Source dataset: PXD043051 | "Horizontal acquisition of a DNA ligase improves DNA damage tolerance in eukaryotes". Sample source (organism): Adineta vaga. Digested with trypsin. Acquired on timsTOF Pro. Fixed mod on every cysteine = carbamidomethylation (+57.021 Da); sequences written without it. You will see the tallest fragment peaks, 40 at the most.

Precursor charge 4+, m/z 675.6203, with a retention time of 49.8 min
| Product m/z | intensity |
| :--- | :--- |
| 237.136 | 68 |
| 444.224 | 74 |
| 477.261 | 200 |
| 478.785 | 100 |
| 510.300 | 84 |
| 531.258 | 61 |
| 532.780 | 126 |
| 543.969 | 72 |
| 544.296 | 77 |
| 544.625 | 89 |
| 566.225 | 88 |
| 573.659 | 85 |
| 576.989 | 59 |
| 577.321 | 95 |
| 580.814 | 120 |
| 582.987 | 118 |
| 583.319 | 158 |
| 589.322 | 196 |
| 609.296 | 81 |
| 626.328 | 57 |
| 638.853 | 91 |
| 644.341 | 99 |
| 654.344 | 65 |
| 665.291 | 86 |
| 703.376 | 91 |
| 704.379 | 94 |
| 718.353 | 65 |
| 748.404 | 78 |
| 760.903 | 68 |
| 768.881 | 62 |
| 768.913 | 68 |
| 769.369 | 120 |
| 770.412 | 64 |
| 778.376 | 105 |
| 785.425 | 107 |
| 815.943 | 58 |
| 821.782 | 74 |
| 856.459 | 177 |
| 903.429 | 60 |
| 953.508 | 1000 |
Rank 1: VHLDKNQQTLVENKVPAFQSIYK
Estimated probability: 0.90
Mods: none
Molecular formula: C122H195N33O36
Precursor mass error: +2.9 ppm
Explained intensity: 63%
Bonds covered: 9 of 22
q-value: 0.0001
Measured neutral mass: 2698.452 Da
Residues the ladder does not order: V1-H2, L3-T9, N13-V15, F18-Q19, S20-K23
Labelled peaks:
510.300	y4
785.425	y6
856.459	y7
953.508	y8
477.261	y8 2+
821.782	y21 3+
237.136	b2
532.780	b9 2+
589.322	b10 2+
638.853	b11 2+
703.376	b12 2+
582.987	b15 3+
580.814	b10-NH3 2+
815.943	b14-NH3 2+
444.224	PAFQ internal
531.258	PAFQS internal
644.341	PAFQSI internal
583.319	b15 3+ isotope